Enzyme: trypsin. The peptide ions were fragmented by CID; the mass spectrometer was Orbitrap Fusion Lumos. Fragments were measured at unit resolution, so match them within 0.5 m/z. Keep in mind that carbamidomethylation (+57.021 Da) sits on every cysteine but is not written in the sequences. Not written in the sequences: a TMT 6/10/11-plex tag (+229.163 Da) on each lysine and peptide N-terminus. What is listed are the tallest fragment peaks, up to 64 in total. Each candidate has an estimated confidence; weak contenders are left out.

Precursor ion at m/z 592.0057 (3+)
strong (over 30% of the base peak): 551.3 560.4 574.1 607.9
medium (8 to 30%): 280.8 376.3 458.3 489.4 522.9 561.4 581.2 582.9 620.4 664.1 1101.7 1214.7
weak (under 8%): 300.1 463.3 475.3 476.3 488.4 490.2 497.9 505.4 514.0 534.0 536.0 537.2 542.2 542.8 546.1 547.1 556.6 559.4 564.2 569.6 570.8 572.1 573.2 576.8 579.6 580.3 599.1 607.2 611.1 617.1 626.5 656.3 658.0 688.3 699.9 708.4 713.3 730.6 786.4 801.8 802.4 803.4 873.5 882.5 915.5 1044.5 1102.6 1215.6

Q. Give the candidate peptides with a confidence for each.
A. EESLNIEGLPSK (99%)

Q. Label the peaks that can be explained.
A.
280.8 y3 2+
376.3 y1
458.3 b6 2+
463.3 y2
522.9 b7 2+
551.3 b8 2+
560.4 y3
561.4 y3 isotope
607.9 b9 2+
730.6 y5
802.4 b5
803.4 b5 isotope
915.5 b6
1044.5 b7
1101.7 b8
1102.6 b8 isotope
1214.7 b9
1215.6 b9 isotope

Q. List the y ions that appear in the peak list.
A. y1, y2, y3 and y5.

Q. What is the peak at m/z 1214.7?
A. The identity of the m/z 1214.7 peak is b9: the first 9 residues (EESLNIEGL), charge 1+.